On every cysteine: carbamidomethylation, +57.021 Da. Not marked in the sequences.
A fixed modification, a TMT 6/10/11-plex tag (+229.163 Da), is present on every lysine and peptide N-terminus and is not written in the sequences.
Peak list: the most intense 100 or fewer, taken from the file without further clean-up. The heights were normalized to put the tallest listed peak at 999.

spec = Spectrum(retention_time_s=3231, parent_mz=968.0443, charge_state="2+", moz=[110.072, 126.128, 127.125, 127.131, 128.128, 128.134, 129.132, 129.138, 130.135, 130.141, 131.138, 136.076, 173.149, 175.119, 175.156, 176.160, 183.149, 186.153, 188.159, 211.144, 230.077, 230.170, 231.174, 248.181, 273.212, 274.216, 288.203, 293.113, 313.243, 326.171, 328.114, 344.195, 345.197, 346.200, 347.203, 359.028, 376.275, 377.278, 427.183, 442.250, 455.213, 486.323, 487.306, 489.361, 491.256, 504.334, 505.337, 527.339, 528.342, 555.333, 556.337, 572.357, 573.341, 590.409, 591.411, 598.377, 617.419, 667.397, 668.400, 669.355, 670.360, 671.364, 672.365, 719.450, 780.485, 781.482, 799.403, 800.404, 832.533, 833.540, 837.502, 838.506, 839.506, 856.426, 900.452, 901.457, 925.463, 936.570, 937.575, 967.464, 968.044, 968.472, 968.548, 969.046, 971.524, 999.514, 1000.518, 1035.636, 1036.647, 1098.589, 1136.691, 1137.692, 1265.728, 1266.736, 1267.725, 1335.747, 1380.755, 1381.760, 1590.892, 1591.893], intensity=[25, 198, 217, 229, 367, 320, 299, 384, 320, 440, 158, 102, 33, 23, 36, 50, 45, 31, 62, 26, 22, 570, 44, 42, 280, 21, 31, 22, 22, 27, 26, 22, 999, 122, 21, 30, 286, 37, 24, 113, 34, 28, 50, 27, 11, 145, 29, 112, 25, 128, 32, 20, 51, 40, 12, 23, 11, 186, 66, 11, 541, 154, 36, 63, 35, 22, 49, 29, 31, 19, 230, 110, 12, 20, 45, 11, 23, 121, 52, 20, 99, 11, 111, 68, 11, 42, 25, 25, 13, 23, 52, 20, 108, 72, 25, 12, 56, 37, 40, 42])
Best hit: DPLN(deam)ETVVGLYQK (99%)
PTMs: deamidation on N4; Formula: C82[13C]8H145N17[15N]2O27; Explained intensity: 87%; Cleavages seen: 12 of 12; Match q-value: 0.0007; Residues whose order the peaks leave open: none
Fragment assignments: 345.197 b1+ | 230.170 tag ion | 670.360 b4+ | 130.141 tag reporter | 129.138 tag reporter | 128.128 tag reporter | 128.134 tag reporter | 130.135 tag reporter | 129.132 tag reporter | 376.275 y1+ | 837.502 y5+ | 127.131 tag reporter | 127.125 tag reporter | 126.128 tag reporter | 667.397 y3+ | 131.138 tag reporter | 671.364 b4+ M+1 | 504.334 y2+ | 555.333 b3+ | 346.200 b1+ M+1 | 936.570 y6+ | 442.250 b2+ | 527.339 a3+ | 968.548 precursor++ M+1 | 838.506 y5+ M+1 | 1265.728 y9+ | 136.076 imm Y | 968.044 precursor++ | 1266.736 y9+ M+1 | 969.046 precursor++ M+2 | 668.400 y3+ M+1 | 1380.755 y10+ | 937.575 y6+ M+1 | 1136.691 y8+ | 487.306 y2-NH3+ | 799.403 b5+ | 900.452 b6+ | 183.149 internal PL-CO | 231.174 tag ion M+1 | 999.514 b7+ | 1591.893 y12+ M+1 | 1590.892 y12+ | 377.278 y1+ M+1 | 1381.760 y10+ M+1 | 672.365 b4+ M+2 | 780.485 y4+ | 455.213 internal PLN(deam)E | 556.337 b3+ M+1 | 800.404 b5+ M+1 | 505.337 y2+ M+1 | 486.323 y2-H2O+ | 326.171 internal PLN(deam) | 211.144 internal PL | 528.342 a3+ M+1 | 1000.518 b7+ M+1 | 1035.636 y7+ | 1098.589 b8+ | 781.482 y4+ M+1 | 347.203 b1+ M+2 | 1137.692 y8+ M+1 | 1036.647 y7+ M+1 | 839.506 y5+ M+2 | 971.524 a7+ | 901.457 b6+ M+1

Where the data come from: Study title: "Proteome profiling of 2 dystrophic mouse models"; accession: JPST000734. organism=Mus musculus. The sample: strain: C57BL/6 background; material: tibialis anterior muscle; health: mixed: healthy and Duchenne muscular dystrophy models; time: 16 weeks of age; multiplexed genotypes: wild type, mdx, mdx52 (3 mice each); fraction: IEF fraction 06. Protein digestion was performed with trypsin. The measurements used Q Exactive as the mass spectrometer and HCD for fragmentation.